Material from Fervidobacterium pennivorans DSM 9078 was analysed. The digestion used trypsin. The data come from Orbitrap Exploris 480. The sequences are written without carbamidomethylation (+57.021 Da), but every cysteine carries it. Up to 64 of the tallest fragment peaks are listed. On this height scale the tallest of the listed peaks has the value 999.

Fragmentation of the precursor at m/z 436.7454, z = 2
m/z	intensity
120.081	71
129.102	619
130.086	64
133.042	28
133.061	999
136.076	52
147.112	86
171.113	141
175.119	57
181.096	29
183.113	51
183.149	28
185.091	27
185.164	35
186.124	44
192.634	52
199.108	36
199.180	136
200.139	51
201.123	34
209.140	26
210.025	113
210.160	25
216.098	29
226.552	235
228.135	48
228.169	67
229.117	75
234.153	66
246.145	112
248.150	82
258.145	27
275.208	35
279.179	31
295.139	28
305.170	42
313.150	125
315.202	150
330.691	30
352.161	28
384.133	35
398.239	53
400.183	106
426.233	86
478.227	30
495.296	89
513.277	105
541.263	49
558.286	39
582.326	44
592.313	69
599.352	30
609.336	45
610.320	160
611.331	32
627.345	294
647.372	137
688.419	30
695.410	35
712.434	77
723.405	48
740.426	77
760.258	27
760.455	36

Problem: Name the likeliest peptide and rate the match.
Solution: KVSPTNLN, 90%

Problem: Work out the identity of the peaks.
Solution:
y1+: 133.06
y2+: 246.15
y5+: 558.29
b2+: 228.17
b3+: 315.20
b6+: 627.35
b7+: 740.43
y2-H2O+: 228.14
y2-NH3+: 229.12
y5-NH3+: 541.26
b2-H2O+: 210.16
b5-H2O+: 495.30
b5-H2O++: 248.15
b6-H2O+: 609.34
b6-NH3+: 610.32
b6-H2O++: 305.17
b7-NH3+: 723.41
a6+: 599.35
a7+: 712.43
PT-CO internal: 171.11
PT-H2O internal: 181.10
SP internal: 185.09
PT internal: 199.11
TN internal: 216.10
PTN-H2O internal: 295.14
PTN internal: 313.15
SPTN internal: 400.18
PTNL internal: 426.23

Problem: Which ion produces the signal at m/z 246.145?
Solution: m/z: 246.145 | Ion: y2+ | Description: the last 2 residues (LN), charge 1+

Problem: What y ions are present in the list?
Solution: y1, y2 and y5.